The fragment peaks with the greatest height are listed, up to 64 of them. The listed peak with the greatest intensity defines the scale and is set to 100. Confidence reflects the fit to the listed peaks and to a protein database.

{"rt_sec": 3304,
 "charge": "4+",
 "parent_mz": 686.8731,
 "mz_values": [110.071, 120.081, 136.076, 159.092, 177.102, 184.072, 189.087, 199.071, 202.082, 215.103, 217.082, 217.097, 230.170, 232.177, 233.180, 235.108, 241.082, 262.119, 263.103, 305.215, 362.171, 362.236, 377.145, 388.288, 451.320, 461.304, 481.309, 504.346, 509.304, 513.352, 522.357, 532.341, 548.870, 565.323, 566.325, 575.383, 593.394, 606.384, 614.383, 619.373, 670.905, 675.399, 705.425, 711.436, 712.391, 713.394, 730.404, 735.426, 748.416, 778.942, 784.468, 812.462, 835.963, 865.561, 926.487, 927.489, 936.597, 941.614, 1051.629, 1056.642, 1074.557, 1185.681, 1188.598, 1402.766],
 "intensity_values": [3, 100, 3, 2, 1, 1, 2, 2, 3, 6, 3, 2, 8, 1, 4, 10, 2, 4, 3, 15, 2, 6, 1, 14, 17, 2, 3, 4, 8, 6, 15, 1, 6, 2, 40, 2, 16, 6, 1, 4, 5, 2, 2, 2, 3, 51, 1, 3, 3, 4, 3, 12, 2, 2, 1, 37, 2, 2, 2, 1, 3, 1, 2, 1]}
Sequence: (tmtpro)-GFGFVDFNSEEDAK(tmtpro)AAK(tmtpro) (99%)
Chemical formula: C106[13C]21H193N23[15N]6O37 | Mass error: -0.2 ppm | Explained intensity: 85% | Bond coverage: 16 of 16 | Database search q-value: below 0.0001 | Protein's organism: Homo sapiens | Measured neutral mass: 2743.463 Da | Residues whose order the peaks leave open: none
Peak annotations: 451.320: y1 | 522.357: y2 | 593.394: y3 | 513.352: y4^2+ | 548.870: y5^2+ | 606.384: y6^2+ | 670.905: y7^2+ | 735.426: y8^2+ | 778.942: y9^2+ | 835.963: y10^2+ | 362.236: b1 | 509.304: b2 | 566.325: b3 | 713.394: b4 | 812.462: b5 | 927.489: b6 | 1074.557: b7 | 1188.598: b8 | 504.346: y2-H2O | 575.383: y3-H2O | 481.309: a2 | 784.468: a5 | 184.072: NS-H2O internal | 189.087: SE-CO internal | 199.071: SE-H2O internal | 202.082: NS internal | 215.103: VD internal | 217.082: SE internal | 235.108: DF-CO internal | 262.119: FN internal | 263.103: DF internal | 362.171: FVD internal | 377.145: DFN internal | 619.373: DAK(tmtpro) internal | 748.416: EDAK(tmtpro) internal | 120.081: F immonium | 305.215: cleaved tag

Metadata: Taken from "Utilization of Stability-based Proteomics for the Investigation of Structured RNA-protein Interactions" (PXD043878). The sample was taken from Homo sapiens. Conditions of this sample: strain: LNCaP; material: nuclear lysate. The protease used was trypsin. Run on Orbitrap Exploris 480, fragmented with HCD.